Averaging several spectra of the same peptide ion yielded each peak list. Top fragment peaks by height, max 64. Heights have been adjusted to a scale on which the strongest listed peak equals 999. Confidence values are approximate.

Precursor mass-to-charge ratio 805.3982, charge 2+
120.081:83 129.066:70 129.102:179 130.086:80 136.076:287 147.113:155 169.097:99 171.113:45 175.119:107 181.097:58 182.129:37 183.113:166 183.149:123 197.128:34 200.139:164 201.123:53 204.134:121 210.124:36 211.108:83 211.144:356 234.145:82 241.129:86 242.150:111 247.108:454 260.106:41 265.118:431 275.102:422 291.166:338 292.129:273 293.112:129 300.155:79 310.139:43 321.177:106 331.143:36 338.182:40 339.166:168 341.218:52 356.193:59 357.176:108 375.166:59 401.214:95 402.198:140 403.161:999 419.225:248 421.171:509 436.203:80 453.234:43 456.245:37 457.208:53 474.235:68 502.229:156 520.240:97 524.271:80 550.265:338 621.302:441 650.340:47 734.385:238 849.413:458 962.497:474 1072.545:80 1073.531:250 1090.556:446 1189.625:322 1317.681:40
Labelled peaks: 147.113 is y1 +K | 204.134 is y2 +G | 291.166 is y3 +S | 419.225 is y4 +Q | 550.265 is y5 +M | 621.302 is y6 +A | 734.385 is y7 +I | 849.413 is y8 +D | 962.497 is y9 +L | 1090.556 is y10 +Q | 1189.625 is y11 +V | 1317.681 is y12 +Q | 293.112 is b2 +EY | 421.171 is b3 +Q | 520.240 is b4 +V | 129.102 is y1-18 | 130.086 is y1-17 | 401.214 is y4-18 | 402.198 is y4-17 | 1072.545 is y10-18 | 1073.531 is y10-17 | 650.340 is y12-18^2 | 275.102 is b2-18 | 403.161 is b3-18 | 502.229 is b4-18 | 265.118 is a2 | 242.150 is int. QL | 260.106 is int. MQ | 292.129 is int. YQ | 300.155 is int. DIA | 331.143 is int. AMQ | 341.218 is int. VQL | 356.193 is int. QVQ | 357.176 is int. QLD | 456.245 is int. VQLD | 136.076 is Imm-Y
What it could be: {"EYQVQLDIAMQSGK": 0.99}
Backbone bonds with an ion: 12 of 13

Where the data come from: The sample was sourced from Escherichia coli. Spectra were acquired by HCD fragmentation.